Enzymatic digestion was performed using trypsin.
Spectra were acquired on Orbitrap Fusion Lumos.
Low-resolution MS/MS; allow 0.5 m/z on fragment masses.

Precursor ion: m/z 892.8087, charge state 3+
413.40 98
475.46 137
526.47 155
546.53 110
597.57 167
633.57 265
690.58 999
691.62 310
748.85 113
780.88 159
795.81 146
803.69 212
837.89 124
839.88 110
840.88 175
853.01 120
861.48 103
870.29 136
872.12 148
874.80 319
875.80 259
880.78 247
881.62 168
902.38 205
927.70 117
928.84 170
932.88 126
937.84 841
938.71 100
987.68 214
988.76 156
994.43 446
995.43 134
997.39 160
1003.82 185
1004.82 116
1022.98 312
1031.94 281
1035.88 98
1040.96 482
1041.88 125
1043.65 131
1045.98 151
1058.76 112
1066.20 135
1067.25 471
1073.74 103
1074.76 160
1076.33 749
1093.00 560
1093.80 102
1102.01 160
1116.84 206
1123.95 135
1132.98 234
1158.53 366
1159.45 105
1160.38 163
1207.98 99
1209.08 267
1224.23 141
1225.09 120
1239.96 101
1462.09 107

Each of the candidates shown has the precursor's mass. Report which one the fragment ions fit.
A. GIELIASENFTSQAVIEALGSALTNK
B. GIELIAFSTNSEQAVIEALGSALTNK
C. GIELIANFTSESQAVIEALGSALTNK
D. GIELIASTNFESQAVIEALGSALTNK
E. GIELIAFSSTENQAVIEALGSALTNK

A, which is GIELIASENFTSQAVIEALGSALTNK.

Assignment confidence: confident
Fragment assignments:
413.40 b4
475.46 y4
526.47 b5
546.53 y5
597.57 b6
633.57 y6
690.58 y7
691.62 y7 isotope
803.69 y8
837.89 b16++
874.80 y9
902.38 b17++
927.70 b9
928.84 b18-H2O++
932.88 y18++
937.84 b18++
994.43 b19++
997.39 y19++
1003.82 y10
1004.82 y10 isotope
1022.98 b20++
1040.96 y20++
1066.20 b21++
1067.25 y21-H2O++
1074.76 b10
1076.33 y21++
1093.00 b22-H2O++
1102.01 b22++
1116.84 y11
1123.95 y22-H2O++
1132.98 y22++
1158.53 b23++
1209.08 b24++